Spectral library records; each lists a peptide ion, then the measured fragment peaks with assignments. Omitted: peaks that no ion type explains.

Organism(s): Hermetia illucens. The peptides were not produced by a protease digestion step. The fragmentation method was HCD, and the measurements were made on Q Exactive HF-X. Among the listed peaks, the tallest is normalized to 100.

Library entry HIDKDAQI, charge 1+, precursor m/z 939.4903
84.0816 15 imm K-NH3
101.0715 5 imm Q
110.0718 38 imm H
223.1557 85 a2
244.1298 12 internal-DK
251.1506 100 b2
315.1305 5 internal-DAQ
359.1566 12 internal-DKD
366.1775 36 b3
430.1947 13 internal-DKDA
472.2425 7 internal-IDKD
494.2727 28 b4
574.3205 26 y5
591.2898 44 b5-H2O
609.2992 33 b5
652.3450 11 a6
671.3348 9 y6-H2O
680.3371 43 b6
689.3475 44 y6
802.4349 6 y7
808.3967 33 b7
921.4886 7 precursor-H2O
922.4718 6 precursor-NH3
Reliability: secure, 99%

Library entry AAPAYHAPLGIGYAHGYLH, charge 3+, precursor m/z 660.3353
136.0758 62 imm Y
141.1022 20 internal-AP-CO
143.0815 17 b2
156.0769 100 y1
169.0971 35 internal-AP
209.1037 40 internal-HA
240.1353 18 b3
269.1611 15 y2
301.1292 19 internal-YH
313.6563 25 y5^2
332.1609 16 internal-PAY
372.1670 22 internal-AYH
459.2160 19 y8^2
469.2204 18 internal-PAYH
489.2461 28 y4
540.2567 45 internal-PAYHA
612.9778 17 y17^3
626.3044 29 y5
682.3286 27 b7
697.3427 23 y6
917.4272 31 y8
949.4880 14 b10
1087.5380 15 y10
1297.6688 22 y12
1298.6639 23 y12 M+1
Reliability: secure, 99%

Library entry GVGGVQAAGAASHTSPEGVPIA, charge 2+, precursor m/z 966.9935
203.1392 9 y2
214.1184 5 b3
271.1406 12 b4
284.1233 8 internal-PEG
300.1918 100 y3
342.2133 13 a5
370.2078 6 b5
383.1911 5 internal-PEGV
682.3719 5 y7
1063.5170 6 b13
1164.5671 6 b14
1233.5795 6 b15-H2O
1251.6084 12 b15
1293.6279 6 y14
1477.6995 9 b17
1534.7334 9 b18
1605.8007 19 a19
1615.7692 7 b19-H2O
1633.7900 39 b19
Reliability: secure, 99%

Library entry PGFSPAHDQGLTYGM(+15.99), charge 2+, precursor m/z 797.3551
110.0716 34 imm H
120.0808 19 imm F
136.0757 100 imm Y
155.0815 25 b2
159.0765 45 y2-CH4SO
166.0531 72 y1
223.0744 100 y2
302.1525 10 b3
386.1375 33 y3
389.1790 15 b4
595.7855 17 b12-H2O^2
596.2804 21 b12-NH3^2
694.3287 12 b7
809.3563 13 b8
994.4323 11 b10
1107.5245 14 b11
1190.5573 15 b12-H2O
Reliability: secure, 99%

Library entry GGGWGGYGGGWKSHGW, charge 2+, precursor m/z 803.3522
136.0753 34 imm Y
159.0914 100 imm W
225.0979 13 internal-SH
244.1083 15 y2-H2O
262.1198 13 y2
301.1287 10 internal-GGW
330.1564 44 a4
358.1496 19 b4
387.1792 13 a5
399.1782 24 y3
415.1735 12 b5
486.2145 20 y4
614.3068 15 y5
617.2462 14 b7-H2O
914.4233 13 y8
971.4464 55 y9
1134.5074 20 y10
1191.5322 19 y11
1248.5472 48 y12
Reliability: secure, 99%